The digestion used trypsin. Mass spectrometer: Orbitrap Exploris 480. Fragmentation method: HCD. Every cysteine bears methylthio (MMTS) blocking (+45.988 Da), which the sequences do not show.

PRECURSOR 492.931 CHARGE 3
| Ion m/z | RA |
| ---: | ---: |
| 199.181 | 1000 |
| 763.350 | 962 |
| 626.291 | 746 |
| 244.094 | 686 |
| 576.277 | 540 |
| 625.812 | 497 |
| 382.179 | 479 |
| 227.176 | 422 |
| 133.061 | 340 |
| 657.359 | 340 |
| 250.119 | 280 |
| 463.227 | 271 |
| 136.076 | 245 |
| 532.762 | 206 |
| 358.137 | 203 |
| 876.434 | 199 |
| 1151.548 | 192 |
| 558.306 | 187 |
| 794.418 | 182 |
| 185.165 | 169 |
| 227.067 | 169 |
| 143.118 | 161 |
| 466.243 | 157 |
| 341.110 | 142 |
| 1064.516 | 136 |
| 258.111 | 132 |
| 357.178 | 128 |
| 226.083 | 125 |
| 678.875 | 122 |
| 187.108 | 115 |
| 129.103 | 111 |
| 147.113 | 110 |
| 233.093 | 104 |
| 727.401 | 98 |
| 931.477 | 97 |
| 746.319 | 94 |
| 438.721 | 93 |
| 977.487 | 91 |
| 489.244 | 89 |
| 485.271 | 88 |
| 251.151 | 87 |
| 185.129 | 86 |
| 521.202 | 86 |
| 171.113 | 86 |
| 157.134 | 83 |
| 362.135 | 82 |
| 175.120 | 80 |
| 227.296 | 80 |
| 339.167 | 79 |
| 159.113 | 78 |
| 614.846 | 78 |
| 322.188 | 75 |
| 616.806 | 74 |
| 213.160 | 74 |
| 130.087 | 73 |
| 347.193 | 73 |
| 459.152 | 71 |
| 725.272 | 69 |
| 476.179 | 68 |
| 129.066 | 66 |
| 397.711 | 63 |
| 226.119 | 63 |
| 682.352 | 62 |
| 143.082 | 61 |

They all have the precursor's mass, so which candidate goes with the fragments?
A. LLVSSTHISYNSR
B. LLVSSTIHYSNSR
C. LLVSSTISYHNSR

B: LLVSSTIHYSNSR.

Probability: 0.99
Assignments:
199.181,a2
763.350,y6
626.291,y5
576.277,y10^2
625.812,y11^2
382.179,y6^2
227.176,b2
463.227,y4
136.076,Y immonium
532.762,y9^2
876.434,y7
1151.548,y10
185.165,int LV-CO
1064.516,y9
187.108,int VS
746.319,y6-NH3
438.721,y7^2
977.487,y8
489.244,y8^2
251.151,int IH
175.120,y1
159.113,int VS-CO
616.806,y11-H2O^2
213.160,int LV
682.352,y12^2